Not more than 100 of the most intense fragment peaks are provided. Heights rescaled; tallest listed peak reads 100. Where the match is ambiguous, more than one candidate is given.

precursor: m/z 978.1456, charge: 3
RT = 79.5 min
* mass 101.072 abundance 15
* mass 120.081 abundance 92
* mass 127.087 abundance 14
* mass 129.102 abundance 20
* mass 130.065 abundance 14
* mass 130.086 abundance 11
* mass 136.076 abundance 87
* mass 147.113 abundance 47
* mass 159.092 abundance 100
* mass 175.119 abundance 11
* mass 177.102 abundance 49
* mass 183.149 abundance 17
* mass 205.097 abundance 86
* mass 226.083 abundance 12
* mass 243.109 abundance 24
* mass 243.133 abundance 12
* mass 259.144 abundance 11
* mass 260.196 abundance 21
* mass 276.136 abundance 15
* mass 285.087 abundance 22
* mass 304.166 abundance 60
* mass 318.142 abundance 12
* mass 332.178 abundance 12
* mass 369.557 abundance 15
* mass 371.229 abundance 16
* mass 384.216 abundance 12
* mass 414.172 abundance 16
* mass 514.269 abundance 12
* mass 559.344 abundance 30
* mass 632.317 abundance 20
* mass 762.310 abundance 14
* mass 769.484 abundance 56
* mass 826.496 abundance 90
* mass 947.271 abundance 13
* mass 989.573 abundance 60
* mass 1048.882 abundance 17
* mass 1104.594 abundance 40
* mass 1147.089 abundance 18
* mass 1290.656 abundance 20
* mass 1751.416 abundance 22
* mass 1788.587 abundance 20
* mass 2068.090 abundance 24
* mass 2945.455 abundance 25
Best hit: GFVFQSSEIYGGQNGAWDYGPLGIELK [fairly high]
Mods: none; Monoisotopic mass: 2931.4079 Da; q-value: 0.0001; Neutral mass: 2931.415 Da
Ions assigned: 101.072 is immonium Q; 120.081 is immonium F; 129.102 is y1-H2O; 130.086 is y1-NH3; 136.076 is immonium Y; 147.113 is y1; 159.092 is immonium W; 177.102 is a2; 205.097 is b2; 243.109 is int. QN; 243.133 is int. EI; 260.196 is y2; 276.136 is int. FQ; 304.166 is b3; 371.229 is y3-H2O; 559.344 is y5; 769.484 is y7; 826.496 is y8; 989.573 is y9; 1104.594 is y10; 1290.656 is y11

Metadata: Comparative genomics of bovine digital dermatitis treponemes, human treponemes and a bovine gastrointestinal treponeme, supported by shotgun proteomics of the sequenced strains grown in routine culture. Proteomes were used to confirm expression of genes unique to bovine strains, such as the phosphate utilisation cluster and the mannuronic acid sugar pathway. Recorded for this sample: material: cell pellet. Digested with trypsin. MS used: Q Exactive.